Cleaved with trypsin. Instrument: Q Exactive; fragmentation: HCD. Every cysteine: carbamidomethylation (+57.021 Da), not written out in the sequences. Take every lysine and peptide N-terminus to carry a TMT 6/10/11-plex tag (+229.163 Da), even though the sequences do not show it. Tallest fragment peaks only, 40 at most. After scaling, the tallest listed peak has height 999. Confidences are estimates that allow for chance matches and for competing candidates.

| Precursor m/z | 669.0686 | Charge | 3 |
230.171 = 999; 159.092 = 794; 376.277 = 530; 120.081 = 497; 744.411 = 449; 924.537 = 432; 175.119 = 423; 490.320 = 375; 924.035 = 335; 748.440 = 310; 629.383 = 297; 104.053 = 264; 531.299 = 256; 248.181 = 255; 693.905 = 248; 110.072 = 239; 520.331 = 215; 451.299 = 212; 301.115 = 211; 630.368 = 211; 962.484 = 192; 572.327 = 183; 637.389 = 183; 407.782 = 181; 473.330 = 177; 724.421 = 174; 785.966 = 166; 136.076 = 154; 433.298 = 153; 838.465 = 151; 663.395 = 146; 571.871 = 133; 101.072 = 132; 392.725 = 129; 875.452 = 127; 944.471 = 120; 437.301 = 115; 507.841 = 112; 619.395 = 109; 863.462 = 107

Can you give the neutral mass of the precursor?
The calculation (m/z − 1.00728) × 3 returns 2004.184 Da.

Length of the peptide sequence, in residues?
It contains 13 residues.

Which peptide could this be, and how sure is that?
1. KVQSLQDEIAFIR [almost certain, 99%]

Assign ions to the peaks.
101.07 -> immonium Q | 120.08 -> immonium F | 175.12 -> y1 | 230.17 -> tag ion | 407.78 -> b3^2 | 451.30 -> b4^2 | 507.84 -> b5^2 | 571.87 -> b6^2 | 619.40 -> y5 | 629.38 -> b7^2 | 663.40 -> parent-17^3 | 693.91 -> b8^2 | 748.44 -> y6 | 785.97 -> b10^2 | 863.46 -> y7

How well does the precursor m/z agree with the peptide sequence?
Calculation gives m/z 669.0664, hence an error of +3.3 ppm.